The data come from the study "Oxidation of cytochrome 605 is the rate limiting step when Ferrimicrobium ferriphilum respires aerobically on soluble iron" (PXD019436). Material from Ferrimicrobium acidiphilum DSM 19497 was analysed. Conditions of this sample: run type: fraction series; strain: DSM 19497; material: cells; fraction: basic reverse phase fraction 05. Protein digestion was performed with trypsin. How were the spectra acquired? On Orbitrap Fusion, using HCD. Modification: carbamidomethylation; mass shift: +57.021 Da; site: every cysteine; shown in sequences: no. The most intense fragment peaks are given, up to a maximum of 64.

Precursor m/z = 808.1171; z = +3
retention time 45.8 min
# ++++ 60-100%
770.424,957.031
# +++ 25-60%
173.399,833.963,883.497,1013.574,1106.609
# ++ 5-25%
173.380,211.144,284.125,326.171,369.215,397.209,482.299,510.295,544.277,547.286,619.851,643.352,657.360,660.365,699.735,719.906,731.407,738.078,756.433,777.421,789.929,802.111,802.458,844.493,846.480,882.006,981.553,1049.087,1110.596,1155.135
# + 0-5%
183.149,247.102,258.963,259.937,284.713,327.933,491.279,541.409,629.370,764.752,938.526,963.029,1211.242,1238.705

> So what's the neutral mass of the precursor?
2421.329 Da = 3 × (m/z − 1.00728).

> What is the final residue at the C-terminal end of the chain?
Arginine, R.

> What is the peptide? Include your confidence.
LPDALFVIDTVKEHLALTEAAR
Match probability: 99%

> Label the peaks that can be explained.
957.031: y17(2+), 770.424: y21(3+), 1106.609: y20(2+), 883.497: y16(2+), 833.963: y15(2+), 1013.574: y18(2+), 1155.135: y21(2+), 397.209: b4, 1049.087: y19(2+), 731.407: y7, 777.421: y14(2+), 284.125: int(PDA), 719.906: y13(2+), 981.553: y9, 657.360: b6, 510.295: b5, 660.365: y6, 844.493: y8, 482.299: a5, 326.171: b3, 1110.596: y10, 756.433: b7, 846.480: b15(2+), 802.111: precursor-H2O(3+), 738.078: y20(3+), 643.352: y6-NH3, 619.851: y11(2+), 369.215: a4, 882.006: b16(2+), 547.286: y5, 544.277: int(PDALF), 211.144: b2, 699.735: y19(3+), 789.929: b14(2+), 183.149: a2, 1238.705: y11, 938.526: b17(2+), 491.279: y9(2+), 629.370: a6